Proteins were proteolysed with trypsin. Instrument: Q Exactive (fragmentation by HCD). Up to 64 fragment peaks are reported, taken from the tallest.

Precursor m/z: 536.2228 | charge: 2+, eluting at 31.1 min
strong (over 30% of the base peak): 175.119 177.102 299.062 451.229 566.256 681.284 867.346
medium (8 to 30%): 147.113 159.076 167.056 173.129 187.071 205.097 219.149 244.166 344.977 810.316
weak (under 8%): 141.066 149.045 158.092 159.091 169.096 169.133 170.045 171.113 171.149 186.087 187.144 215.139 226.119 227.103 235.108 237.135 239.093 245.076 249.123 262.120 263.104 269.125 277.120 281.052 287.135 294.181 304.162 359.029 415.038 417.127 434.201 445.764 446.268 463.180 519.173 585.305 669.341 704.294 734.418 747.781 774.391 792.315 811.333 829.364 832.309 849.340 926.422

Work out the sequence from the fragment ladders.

Neutral mass 1070.431 Da (precursor m/z 536.2228, 2+).

y ladder as read from the C-terminus, with water plus a proton (19.018) as the base:
y1 175.119: +156.101 = R
y2 304.162: +129.043 = E
y3 451.229: +147.067 = F
y4 566.256: +115.027 = D
y5 681.284: +115.028 = D
y(n) 867.346: +186.062 = perhaps W, or A + D, or E + G (order unknown)
Delta (MH+ - last y): 204.09 = perhaps F + G (order unknown)

b fragments, read from the N-terminus, starting with one proton (1.007):
b2 205.097: +204.090 = perhaps F + G (order unknown)
b3 262.120: +57.023 = G

Across the two ladders, b 262.120 to the complement of y 681.284: 129.04 = E

So far the sequence reads [gap 204.090]GEDDFER, with masses in place of the unread parts.

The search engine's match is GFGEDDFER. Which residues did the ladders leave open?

The gap of 204.090 is GF, calculated 204.090.
The whole peptide comes to 1070.431 Da, against 1070.431 measured.

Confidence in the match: near certain
Fragment matches:
mz,ion
177.102,a2
867.346,y7
451.229,y3
175.119,y1
681.284,y5
566.256,y4
205.097,b2
187.071,internal GE
159.076,internal GE-CO
158.092,y1-NH3
235.108,internal DF-CO
287.135,y2-NH3
277.120,internal FE
849.340,y7-H2O
304.162,y2
263.104,internal DF
434.201,y3-NH3
262.120,b3
249.123,internal FE-CO
417.127,internal GEDD
792.315,y6-H2O
245.076,internal ED